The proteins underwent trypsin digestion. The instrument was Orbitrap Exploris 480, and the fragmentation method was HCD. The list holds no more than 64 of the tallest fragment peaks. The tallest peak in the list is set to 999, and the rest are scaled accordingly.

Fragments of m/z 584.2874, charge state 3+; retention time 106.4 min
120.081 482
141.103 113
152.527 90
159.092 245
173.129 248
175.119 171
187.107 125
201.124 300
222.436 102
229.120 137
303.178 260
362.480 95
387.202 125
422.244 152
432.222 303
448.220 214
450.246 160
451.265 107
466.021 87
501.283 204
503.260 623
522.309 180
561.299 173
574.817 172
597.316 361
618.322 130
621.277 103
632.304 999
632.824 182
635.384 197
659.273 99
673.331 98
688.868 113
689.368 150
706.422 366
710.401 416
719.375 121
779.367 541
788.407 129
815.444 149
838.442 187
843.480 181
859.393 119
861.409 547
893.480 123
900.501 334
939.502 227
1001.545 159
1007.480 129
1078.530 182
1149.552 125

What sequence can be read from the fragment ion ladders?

Precursor neutral mass is 1749.840 Da (m/z 584.2874, charge state 3+).

y ions read from the C-terminal end; the starting point is water plus a proton (19.018):
y1 175.119: +156.101 = R
y ion 303.178: +128.059 = a gap (could be Q, or A + G, in either order)
y ion 432.222: +129.044 = E
y ion 503.260: +71.038 = A
y ion 632.304: +129.044 = E
y ion 779.367: +147.063 = F
y ion 1007.480: +228.113 = a gap (could be D + L/I, or E + V, or M + P, in either order)
y ion 1078.530: +71.050 = A
y ion 1149.552: +71.022 = A
MH+ minus the last y ion: 601.30 = a gap that this step does not resolve

b series read N-terminus first; origin at a proton (1.007):
b2 201.124: +200.117 = a gap (could be L/I + S, or T + V, in either order)
b3 387.202: +186.078 = W
b ion 673.331: +286.129 = a gap that this step does not resolve
b ion 859.393: +186.062 = a gap (could be W, or A + D, or E + G, in either order)

The complement of y 1149.552 lies 215.10 from b 387.202: a gap (could be N + T, or Q + S, in either order)
The complement of y 1007.480 lies 115.02 from b 859.393: D
The complement of y 779.367 lies 113.09 from b 859.393: L/I

That gives (200.117 Da)W(215.10 Da)AADLFEAE(128.059 Da)R; these steps do not settle the rest. Leu and Ile weigh the same, so both are written L.

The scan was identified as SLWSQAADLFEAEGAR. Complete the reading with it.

Gap 200.117 -> SL (200.116)
Gap 215.10 -> SQ (215.091)
Gap 128.059 -> GA (128.059)
The whole peptide comes to 1749.832 Da, against 1749.840 measured.

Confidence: almost certain, 99%
Interpreted peaks: y1 175.12 | y3 303.18 | y4 432.22 | y5 503.26 | y6 632.30 | y7 779.37 | y9 1007.48 | y10 1078.53 | y11 1149.55 | b2 201.12 | b3 387.20 | b6 673.33 | b8 859.39 | a2 173.13 | imm. F 120.08 | imm. W 159.09
Probably co-isolated: DLTQLFGFAR, 2+, precursor 584.31. Ions: b2 229.12 | y4 450.25 | y5 597.32 | y6 710.40 | y8 939.50